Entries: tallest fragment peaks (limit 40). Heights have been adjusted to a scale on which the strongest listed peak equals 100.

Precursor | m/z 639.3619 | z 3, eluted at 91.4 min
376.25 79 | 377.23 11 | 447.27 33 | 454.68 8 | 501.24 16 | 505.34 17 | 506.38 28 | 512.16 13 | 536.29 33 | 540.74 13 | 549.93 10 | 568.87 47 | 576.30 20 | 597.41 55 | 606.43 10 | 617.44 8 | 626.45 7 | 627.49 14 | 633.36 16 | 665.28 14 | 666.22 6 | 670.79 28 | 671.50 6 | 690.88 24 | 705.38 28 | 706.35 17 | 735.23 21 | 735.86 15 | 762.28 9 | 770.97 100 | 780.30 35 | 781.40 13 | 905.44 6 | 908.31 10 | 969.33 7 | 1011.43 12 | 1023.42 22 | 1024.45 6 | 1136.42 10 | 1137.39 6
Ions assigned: 376.25 is y1 +K(+229.16) | 447.27 is y2 +A | 576.30 is y3 +E | 705.38 is y4 +E | 905.44 is y6 +SL | 501.24 is b3 +(+229.16)-ATV | 1011.43 is b9 | 506.38 is b9^2 | 549.93 is b10^2 +S | 606.43 is b11^2 +L | 670.79 is b12^2 +E | 735.23 is b13^2 +E | 770.97 is b14^2 +A | 540.74 is b10-18^2 | 597.41 is b11-18^2 | 633.36 is p-18^3 | 377.23 is y1 isotope
Peptide call: (+229.16)-ATVPAGEGVSLEEAK(+229.16), strong
Precursor error: -1.5 ppm; Cleavages seen: 7 of 14; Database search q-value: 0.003; Protein: Amphiphysin (AMPH, P49418)

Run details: Taxon: Homo sapiens. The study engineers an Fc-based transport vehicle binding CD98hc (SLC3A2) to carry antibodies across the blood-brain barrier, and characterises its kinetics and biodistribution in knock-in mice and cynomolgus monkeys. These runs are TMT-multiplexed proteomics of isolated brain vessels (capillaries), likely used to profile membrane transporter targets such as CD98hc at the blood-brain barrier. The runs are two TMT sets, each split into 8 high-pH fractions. The peptides come from proteins digested with trypsin. Run on Orbitrap Fusion, fragmented with CID. MS2 resolution: low (0.5 m/z tolerance).